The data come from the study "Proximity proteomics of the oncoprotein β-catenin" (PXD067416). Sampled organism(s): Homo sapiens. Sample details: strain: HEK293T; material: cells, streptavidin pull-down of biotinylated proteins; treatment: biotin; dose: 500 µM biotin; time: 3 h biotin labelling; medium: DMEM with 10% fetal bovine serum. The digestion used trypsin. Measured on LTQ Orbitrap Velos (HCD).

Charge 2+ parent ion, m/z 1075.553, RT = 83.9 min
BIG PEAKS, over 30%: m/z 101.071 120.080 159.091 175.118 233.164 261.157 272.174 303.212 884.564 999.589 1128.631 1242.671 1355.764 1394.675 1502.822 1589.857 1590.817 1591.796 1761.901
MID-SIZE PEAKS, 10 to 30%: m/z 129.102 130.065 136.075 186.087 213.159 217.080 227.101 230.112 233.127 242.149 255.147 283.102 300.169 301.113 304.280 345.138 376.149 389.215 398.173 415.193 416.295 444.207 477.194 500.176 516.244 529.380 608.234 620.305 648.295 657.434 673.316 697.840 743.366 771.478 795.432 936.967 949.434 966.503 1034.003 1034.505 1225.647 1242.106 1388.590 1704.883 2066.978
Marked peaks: {"y1": 175.118, "y2": 303.212, "y3": 416.295, "y4": 529.380, "y5": 657.434, "y6": 771.478, "y7": 884.564, "y8": 999.589, "y9": 1128.631, "y10": 1242.671, "y11": 1355.764, "y12": 1502.822, "y13": 1589.857, "y13++": 795.432, "y14": 1704.883, "y15": 1761.901, "b2": 261.157, "b3": 389.215, "b6": 648.295, "y10-NH3": 1225.647, "y16-NH3++": 936.967, "a2": 233.164, "a6": 620.305, "QG internal": 186.087, "LQ internal": 242.149, "QGD internal": 301.113, "imm Q": 101.071, "imm F": 120.080}
Shortlist:
* FLQGDSFLNEDLNQLIKR | 0.90
Intensity explained: 60%; Source protein: Nucleolar complex protein 3 homolog (NOC3L, Q8WTT2); Position in protein: 761-778; Protein's organism: Homo sapiens